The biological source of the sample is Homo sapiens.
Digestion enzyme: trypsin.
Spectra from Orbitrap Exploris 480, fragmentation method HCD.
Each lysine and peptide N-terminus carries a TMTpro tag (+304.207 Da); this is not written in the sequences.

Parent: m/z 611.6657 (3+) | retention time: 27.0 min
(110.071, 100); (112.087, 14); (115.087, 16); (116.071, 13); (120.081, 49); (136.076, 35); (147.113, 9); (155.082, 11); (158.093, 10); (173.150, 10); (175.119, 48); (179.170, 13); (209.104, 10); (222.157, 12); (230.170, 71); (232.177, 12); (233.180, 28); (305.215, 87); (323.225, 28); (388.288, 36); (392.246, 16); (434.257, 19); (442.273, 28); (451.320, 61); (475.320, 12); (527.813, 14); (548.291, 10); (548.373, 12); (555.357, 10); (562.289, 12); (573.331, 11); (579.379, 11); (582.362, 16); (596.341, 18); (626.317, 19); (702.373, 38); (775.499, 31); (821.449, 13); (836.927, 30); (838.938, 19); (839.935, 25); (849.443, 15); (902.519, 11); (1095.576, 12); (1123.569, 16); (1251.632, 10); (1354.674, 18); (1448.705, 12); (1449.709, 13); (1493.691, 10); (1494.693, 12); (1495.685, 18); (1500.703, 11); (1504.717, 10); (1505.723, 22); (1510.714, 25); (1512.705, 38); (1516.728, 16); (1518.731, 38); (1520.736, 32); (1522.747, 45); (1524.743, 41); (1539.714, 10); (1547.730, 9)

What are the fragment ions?
451.320 = y1 +K | 582.362 = y2 +M | 434.257 = b1 +E | 1123.569 = b6 | 562.289 = b6++ | 1251.632 = b7 +Q | 626.317 = b7++ | 821.449 = y4-H2O | 573.331 = b2-NH3 | 702.373 = b3-NH3 | 849.443 = b4-NH3 | 1095.576 = a6 | 112.087 = immonium R-NH3 | 120.081 = immonium F | 305.215 = cleaved tag

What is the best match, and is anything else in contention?
EREFQEQMK (good, 95%)